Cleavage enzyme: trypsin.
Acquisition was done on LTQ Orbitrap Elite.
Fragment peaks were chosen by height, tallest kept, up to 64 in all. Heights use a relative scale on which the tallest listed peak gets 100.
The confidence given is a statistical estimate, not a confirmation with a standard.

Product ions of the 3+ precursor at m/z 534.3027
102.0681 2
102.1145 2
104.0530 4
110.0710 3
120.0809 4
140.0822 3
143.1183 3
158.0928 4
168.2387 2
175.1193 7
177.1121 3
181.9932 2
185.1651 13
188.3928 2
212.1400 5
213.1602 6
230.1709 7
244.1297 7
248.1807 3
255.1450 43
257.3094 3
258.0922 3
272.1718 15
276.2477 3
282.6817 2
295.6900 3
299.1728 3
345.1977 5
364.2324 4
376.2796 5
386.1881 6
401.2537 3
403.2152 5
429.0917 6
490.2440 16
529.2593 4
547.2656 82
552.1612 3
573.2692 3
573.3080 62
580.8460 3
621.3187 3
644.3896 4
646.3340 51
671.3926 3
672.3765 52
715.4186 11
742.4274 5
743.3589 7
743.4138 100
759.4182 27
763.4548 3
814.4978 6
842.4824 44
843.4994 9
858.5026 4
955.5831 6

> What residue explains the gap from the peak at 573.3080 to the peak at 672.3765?
A gap of 99.0685 fits valine (V), residue mass 99.0684.

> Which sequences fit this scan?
{"[TMT6plex]-DLDVAVLVGSMPR": 0.99}

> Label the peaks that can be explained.
104.0530 = Imm-M; 158.0928 = y_1-NH3; 175.1193 = y_1; 185.1651 = VL-CO internal; 213.1602 = VL internal; 230.1709 = tag ion; 244.1297 = VGS internal; 255.1450 = y_2-NH3; 272.1718 = y_2; 345.1977 = b_1; 386.1881 = y_3-NH3; 403.2152 = y_3; 490.2440 = y_4; 529.2593 = y_5-H2O; 547.2656 = y_5; 573.3080 = b_3; 646.3340 = y_6; 672.3765 = b_4; 715.4186 = a_5; 743.4138 = b_5; 759.4182 = y_7; 842.4824 = b_6

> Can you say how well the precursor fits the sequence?
Referenced to the computed m/z of 534.3025, the error is +0.3 ppm.

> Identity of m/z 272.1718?
That peak, m/z 272.1718, is y_2: the last 2 residues (PR), charge 1+.

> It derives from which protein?
Malate dehydrogenase, cytoplasmic (Mdh1, O88989), residues 80 to 92.

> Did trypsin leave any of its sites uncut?
No site was missed.